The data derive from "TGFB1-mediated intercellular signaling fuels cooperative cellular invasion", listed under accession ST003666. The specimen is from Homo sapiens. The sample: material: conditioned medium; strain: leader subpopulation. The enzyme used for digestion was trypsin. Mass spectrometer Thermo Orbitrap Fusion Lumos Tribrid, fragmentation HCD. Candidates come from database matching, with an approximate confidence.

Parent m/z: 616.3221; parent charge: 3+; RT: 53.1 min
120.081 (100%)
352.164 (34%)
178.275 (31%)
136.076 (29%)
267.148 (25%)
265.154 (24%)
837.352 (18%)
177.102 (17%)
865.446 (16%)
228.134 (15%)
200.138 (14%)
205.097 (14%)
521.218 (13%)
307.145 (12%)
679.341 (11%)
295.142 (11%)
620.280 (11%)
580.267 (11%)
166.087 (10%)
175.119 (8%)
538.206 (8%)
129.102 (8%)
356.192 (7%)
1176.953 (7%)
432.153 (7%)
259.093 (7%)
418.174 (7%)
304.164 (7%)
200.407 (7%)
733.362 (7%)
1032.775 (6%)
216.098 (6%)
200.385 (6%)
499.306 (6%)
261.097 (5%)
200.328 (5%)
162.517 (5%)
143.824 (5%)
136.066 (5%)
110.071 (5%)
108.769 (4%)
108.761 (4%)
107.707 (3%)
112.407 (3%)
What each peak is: 120.081 is immonium F | 267.148 is b3-H2O | 865.446 is y7 | 228.134 is b2 | 200.138 is a2 | 679.341 is y5 | 580.267 is y4 | 175.119 is y1 | 304.164 is y2
Assignment: NIGPTLDGTISVVFEER (90%)
Modifications: none; Calculated mass: 1845.9472 Da; Bond coverage: 6 of 16; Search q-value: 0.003; Source protein: Plasma alpha-L-fucosidase (FUCA2, Q9BTY2); Residues: 336-352; Protein's organism: Homo sapiens; Measured neutral mass: 1845.944 Da; Stretches of unproven order: N1-I2, G3-I10, S11-V12, F14-E15